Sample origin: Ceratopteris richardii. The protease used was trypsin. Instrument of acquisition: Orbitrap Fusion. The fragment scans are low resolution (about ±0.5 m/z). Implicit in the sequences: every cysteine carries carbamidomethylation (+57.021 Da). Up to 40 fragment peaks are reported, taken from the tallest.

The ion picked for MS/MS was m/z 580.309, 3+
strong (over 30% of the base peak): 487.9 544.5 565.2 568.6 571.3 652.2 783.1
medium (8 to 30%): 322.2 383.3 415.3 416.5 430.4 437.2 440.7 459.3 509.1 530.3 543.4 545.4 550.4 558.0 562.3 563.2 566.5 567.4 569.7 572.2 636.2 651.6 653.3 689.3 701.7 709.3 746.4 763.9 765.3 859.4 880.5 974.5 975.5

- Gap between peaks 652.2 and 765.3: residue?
  A residue mass of 113.1, that of leucine or isoleucine (L/I), matches the observed gap of 113.1.

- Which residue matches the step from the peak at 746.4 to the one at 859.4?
  Difference 113.0, in line with leucine or isoleucine (L/I) (residue mass 113.1).

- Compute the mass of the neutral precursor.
  Mass (neutral) 1737.905 Da, computed as (m/z − 1.00728) × 3.

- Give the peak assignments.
  y3 (437.2), y4 (565.2), y5 (652.2), y6 (765.3), y6^2 (383.3), y7 (880.5), y7^2 (440.7), b6 (689.3), b7 (746.4), b8 (859.4), b8^2 (430.4), b9 (974.5), b9^2 (487.9), b10^2 (544.5), b13^2 (709.3), b14^2 (783.1), y2 or a3 (322.2), y5 iso1 (653.3)

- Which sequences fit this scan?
  VHIPIEGLDLSQDFR - secure

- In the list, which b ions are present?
  b6, b7, b8, b9, b10, b13 and b14.